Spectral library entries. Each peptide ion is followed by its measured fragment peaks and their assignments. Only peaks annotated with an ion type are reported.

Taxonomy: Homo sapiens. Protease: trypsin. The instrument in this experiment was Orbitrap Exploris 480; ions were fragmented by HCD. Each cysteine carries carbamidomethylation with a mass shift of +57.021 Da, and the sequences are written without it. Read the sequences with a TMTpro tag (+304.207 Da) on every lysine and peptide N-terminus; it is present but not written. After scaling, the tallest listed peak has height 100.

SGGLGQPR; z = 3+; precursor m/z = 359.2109
112.087 7 imm R-NH3
157.108 3 y1-H2O
158.092 6 y1-NH3
175.119 49 y1
254.161 4 y2-H2O
255.145 13 y2-NH3
272.172 100 y2
305.214 8 cleaved tag
314.180 3 y6++
342.691 5 y7++
392.247 1 b1
684.375 2 y7
Posterior probability: 0.85

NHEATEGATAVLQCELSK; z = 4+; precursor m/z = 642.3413
110.071 33 imm H
242.150 6 int(LQ)
262.085 5 int(CE-CO)
272.070 5 int(CE-H2O)
278.662 5 b2++
290.080 7 int(CE)
305.214 16 cleaved tag
343.183 10 b3++
378.701 7 b4++
419.258 4 b1
420.220 13 b5-H2O++
429.225 7 b5++
451.320 45 y1
484.741 8 b6-H2O++
493.746 15 b6++
513.252 7 b7-H2O++
522.257 33 b7++
538.352 49 y2
548.772 5 b8-H2O++
556.317 6 b2
557.776 34 b8++
599.294 100 b9-H2O++
608.300 26 b9++
634.813 43 b10-H2O++
651.436 21 y3
685.357 6 b3
693.351 11 b11++
756.396 9 b4
780.478 8 y4
940.511 7 y5
Posterior probability: 0.99

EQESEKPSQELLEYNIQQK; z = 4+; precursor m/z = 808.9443
136.076 35 imm Y
200.139 6 int(NI-CO)
228.134 3 int(NI)
242.150 4 int(IQ)
243.134 9 int(EL)
278.113 8 int(YN)
295.140 3 int(PSQ-H2O)
305.214 16 cleaved tag
313.151 7 int(PSQ)
434.257 11 b1
442.193 16 int(PSQE)
451.320 51 y1
555.277 6 int(PSQEL)
561.370 5 y2-H2O
562.316 4 b2
562.352 15 y2-NH3
579.378 35 y2
661.366 7 b6-H2O++
670.371 100 b6++
689.427 6 y3-H2O
690.410 18 y3-NH3
691.358 8 b3
707.437 28 y3
762.416 5 b8++
820.521 7 y4
826.442 10 b9++
890.964 47 b10++
907.432 9 b5
947.506 36 b11++
1004.048 12 b12++
1068.570 18 b13++
1207.121 4 b15++
1339.730 5 b6
Posterior probability: 0.99